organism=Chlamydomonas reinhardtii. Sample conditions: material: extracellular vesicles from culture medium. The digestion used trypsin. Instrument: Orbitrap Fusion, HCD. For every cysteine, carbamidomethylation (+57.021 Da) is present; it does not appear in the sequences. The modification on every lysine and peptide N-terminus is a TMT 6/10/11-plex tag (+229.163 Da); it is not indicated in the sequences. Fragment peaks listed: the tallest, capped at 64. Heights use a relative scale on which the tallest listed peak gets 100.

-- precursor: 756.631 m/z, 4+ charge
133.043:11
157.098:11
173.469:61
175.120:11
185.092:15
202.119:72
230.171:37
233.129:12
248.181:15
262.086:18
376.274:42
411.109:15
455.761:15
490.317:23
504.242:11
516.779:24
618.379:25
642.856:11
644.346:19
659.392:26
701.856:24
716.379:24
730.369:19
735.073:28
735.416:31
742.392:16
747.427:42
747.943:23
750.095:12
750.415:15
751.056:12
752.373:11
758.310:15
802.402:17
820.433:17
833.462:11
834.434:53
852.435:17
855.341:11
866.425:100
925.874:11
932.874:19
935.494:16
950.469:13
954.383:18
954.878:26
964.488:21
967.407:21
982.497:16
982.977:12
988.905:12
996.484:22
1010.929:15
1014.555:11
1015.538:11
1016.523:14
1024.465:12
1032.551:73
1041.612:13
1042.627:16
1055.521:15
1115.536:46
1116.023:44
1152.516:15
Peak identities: y1 +K at 376.274, y2 +N at 490.317, y3 +Q at 618.379, y4 +E at 747.427, y6 +TS at 935.494, y7 +P at 1032.551, y7(2+) at 516.779, b7(2+) at 644.346, b8(2+) +D at 701.856, b9(2+) +G at 730.369, b11(2+) +SG at 802.402, b12(2+) +Q at 866.425, b14(2+) +PY at 996.484, y7-H2O at 1014.555, y7-NH3 at 1015.538, prec-NH3(4+) at 752.373, whole tag at 230.171
Proposed peptides:
  M(ox)FFDGSKDGSGQPYPTSEQNK (secure)
Modified residues: oxidation on M1 | Bonds covered: 11 of 20